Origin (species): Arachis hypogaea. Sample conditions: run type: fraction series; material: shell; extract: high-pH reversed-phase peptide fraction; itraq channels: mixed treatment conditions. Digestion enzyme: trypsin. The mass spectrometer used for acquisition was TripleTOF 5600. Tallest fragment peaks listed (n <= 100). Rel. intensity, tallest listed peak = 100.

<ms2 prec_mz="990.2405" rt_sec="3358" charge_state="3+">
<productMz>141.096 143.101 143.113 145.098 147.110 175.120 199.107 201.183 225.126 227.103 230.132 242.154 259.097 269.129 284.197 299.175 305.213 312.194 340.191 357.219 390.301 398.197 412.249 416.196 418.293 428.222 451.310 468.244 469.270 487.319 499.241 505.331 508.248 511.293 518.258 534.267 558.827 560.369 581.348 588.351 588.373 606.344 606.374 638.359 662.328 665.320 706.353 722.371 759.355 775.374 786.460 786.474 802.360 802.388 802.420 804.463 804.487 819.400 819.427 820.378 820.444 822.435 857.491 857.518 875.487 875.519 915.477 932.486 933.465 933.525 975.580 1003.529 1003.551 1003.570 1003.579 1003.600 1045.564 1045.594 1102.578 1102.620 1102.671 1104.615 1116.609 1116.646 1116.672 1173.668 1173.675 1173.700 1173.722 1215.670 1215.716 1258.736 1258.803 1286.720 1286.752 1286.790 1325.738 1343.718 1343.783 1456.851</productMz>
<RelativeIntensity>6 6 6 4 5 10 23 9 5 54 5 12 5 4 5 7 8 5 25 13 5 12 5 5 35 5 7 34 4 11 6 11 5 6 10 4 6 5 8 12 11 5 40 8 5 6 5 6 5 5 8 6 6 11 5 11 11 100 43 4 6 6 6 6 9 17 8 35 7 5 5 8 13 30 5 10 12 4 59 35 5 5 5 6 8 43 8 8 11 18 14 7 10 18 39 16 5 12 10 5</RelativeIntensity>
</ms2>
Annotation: 175.120 -> y1, 284.197 -> internal LGL, 305.213 -> whole tag, 390.301 -> a1, 418.293 -> b1, 468.244 -> internal PELQ, 487.319 -> b2-H2O, 505.331 -> b2, 588.373 -> b3-H2O, 606.374 -> b3, 722.371 -> y7, 786.460 -> b5-H2O, 802.388 -> y8-NH3, 804.487 -> b5, 819.400 -> y8, 857.491 -> b6-H2O, 875.519 -> b6, 915.477 -> y9-NH3, 932.486 -> y9, 975.580 -> a7, 1003.570 -> b7, 1045.594 -> y10, 1102.620 -> y11, 1116.646 -> b8, 1173.675 -> b9, 1215.670 -> y12, 1286.752 -> b10, 1325.738 -> y13-H2O, 1343.718 -> y13, 1456.851 -> y14
Top hit: [iTRAQ8plex]-LSTPTAQLGLPELQLGIIPGFGGTQR [probable]
Modifications: an iTRAQ 8-plex tag on the N-terminus | Chemical formula: C127[13C]7H222N35[15N]O39 | Explained intensity: 43% | Cleavages seen: 18 of 25 | Neutral mass: 2967.700 Da